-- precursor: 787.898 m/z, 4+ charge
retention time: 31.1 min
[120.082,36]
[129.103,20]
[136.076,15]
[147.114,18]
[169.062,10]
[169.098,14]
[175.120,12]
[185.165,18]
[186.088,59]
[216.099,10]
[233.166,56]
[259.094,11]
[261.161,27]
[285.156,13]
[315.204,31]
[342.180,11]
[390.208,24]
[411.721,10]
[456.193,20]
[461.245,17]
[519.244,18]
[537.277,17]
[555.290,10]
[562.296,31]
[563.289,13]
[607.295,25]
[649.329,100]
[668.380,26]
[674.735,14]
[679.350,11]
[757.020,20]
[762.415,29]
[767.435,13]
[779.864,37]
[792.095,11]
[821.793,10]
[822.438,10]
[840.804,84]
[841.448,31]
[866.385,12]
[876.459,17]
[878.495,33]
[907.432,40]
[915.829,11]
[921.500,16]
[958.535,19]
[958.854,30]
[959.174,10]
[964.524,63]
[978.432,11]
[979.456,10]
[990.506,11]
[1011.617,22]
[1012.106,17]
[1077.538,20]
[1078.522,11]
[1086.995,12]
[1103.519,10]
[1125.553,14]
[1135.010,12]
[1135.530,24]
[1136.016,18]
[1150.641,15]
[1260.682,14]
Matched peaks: 120.082 imm F; 169.062 b2-NH3; 175.120 y1; 186.088 b2; 285.156 b3; 342.180 b4; 390.208 y3; 461.245 y4; 562.296 y5; 649.329 y6; 679.350 b13(2+); 762.415 y7; 876.459 y8; 990.506 y9; 1077.538 y10
Candidates:
* ANVGAVEDRLNFAVTNLGTESNNLSTAQSR (90%)
Chemical formula: C130H214N42O49; Matched intensity: 28%; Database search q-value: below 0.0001; Source protein: Flagellin (DEACI_2053, A0A8S0Y4S5); Position in protein: 214-243; Species: Acididesulfobacillus acetoxydans; Neutral mass: 3147.563 Da; Residues whose order the peaks leave open: A1-N2, A5-A13, V14-E20, Q28-S29

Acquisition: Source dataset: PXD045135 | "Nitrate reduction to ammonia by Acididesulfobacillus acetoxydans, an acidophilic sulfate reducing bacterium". Sample origin: Acididesulfobacillus acetoxydans. The sample: strain: DSM 29876; material: cells; medium: anoxic basal medium with glycerol and yeast extract; time: mid-exponential phase; treatment: nitrate as electron acceptor (20 mM nitrate). Digestion was done with trypsin. The instrument in this experiment was Orbitrap Exploris 480; ions were fragmented by HCD.